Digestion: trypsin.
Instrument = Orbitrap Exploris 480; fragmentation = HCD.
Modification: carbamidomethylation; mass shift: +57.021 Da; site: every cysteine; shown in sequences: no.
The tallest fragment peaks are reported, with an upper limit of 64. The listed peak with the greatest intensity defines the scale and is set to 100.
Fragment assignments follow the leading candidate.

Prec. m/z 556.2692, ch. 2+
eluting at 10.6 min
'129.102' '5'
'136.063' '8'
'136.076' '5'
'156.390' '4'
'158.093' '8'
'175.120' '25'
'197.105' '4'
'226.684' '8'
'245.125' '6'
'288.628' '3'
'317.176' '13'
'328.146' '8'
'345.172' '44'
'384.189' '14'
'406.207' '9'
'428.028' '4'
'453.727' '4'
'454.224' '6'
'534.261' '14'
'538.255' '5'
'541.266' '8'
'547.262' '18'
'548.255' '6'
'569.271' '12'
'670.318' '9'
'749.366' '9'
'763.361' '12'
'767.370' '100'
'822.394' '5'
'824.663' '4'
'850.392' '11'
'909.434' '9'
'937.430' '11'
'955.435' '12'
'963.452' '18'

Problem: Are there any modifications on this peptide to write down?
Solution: No modifications to list.

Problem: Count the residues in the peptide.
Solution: 10 residues.

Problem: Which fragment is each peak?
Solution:
136.076 Imm-Y
158.093 y(1)-NH3
175.120 y(1)
245.125 y(2)-NH3
317.176 a(3)
328.146 b(3)-NH3
345.172 b(3)
384.189 y(7)++
406.207 y(4)
453.727 y(8)-NH3++
547.262 prec-H2O++
569.271 y(5)
670.318 y(6)
749.366 y(7)-H2O
763.361 b(7)
767.370 y(7)
822.394 a(8)
850.392 b(8)
909.434 a(9)
937.430 b(9)

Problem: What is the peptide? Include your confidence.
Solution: MGRPTYGSSR 0.99

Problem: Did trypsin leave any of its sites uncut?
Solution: Count: 0.

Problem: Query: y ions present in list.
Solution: y1, y4, y5, y6 and y7.

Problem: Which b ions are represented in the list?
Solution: b3, b7, b8 and b9.

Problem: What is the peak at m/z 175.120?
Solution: The identity of the m/z 175.120 peak is y(1): the last residue (R), charge 1+.